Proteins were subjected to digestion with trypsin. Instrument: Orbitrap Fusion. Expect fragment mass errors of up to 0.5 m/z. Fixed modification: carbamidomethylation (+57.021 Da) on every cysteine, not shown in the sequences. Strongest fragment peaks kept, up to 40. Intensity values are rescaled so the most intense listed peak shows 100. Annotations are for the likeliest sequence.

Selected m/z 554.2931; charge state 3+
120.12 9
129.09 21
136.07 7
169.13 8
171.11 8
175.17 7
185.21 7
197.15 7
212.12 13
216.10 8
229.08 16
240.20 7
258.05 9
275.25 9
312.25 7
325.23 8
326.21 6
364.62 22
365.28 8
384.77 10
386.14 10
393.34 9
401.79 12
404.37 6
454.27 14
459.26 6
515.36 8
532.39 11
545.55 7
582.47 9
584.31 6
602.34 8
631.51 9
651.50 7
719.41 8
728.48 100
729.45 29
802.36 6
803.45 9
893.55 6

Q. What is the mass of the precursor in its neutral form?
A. 1659.857 Da, the result of (m/z minus 1.00728) times 3.

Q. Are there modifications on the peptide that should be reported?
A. No, there is none to report.

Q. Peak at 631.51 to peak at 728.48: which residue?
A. Taking the difference yields 96.97, in agreement with proline (P), residue mass 97.05.

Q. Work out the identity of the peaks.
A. {"275.25": "y2", "404.37": "y3", "532.39": "y4", "631.51": "y5", "728.48": "y6", "229.08": "b2", "719.41": "b6", "515.36": "y4-NH3", "212.12": "b2-NH3", "312.25": "b3-H2O", "459.26": "b4-H2O", "802.36": "b7-H2O", "401.79": "b7-H2O++", "120.12": "imm(F)", "729.45": "y6 M+1"}

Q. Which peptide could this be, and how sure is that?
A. NNTFQNTIPVQEKK (99%)

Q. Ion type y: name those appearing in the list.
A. y2, y3, y4, y5 and y6.

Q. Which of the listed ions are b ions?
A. b2 and b6.

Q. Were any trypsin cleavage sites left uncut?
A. 1 in total, after K13.

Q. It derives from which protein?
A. Flagellar M-ring protein (fliF, P57175), residues 479 to 492.